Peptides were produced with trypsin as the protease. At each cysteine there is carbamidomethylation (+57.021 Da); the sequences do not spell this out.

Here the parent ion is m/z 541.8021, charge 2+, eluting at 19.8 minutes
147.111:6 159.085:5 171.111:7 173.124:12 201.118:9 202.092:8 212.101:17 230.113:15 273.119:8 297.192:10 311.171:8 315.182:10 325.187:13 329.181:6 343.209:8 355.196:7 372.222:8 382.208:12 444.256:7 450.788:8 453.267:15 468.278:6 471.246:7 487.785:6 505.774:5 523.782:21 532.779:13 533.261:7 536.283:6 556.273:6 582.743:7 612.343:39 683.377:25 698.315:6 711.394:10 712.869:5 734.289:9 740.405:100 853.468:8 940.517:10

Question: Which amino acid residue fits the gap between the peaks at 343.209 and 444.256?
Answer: The separation is 101.047, consistent with threonine (T) at residue mass 101.048.

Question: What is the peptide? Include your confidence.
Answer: AASLGAAPTPAR
How sure: near certain

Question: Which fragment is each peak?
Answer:
* 343.209 = y3
* 444.256 = y4
* 612.343 = y6
* 683.377 = y7
* 940.517 = y10
* 230.113 = b3
* 740.405 = b9
* 212.101 = b3-H2O
* 325.187 = b4-H2O
* 382.208 = b5-H2O
* 171.111 = int(LG)
* 329.181 = int(ASLG)

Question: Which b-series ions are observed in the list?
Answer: b3 and b9.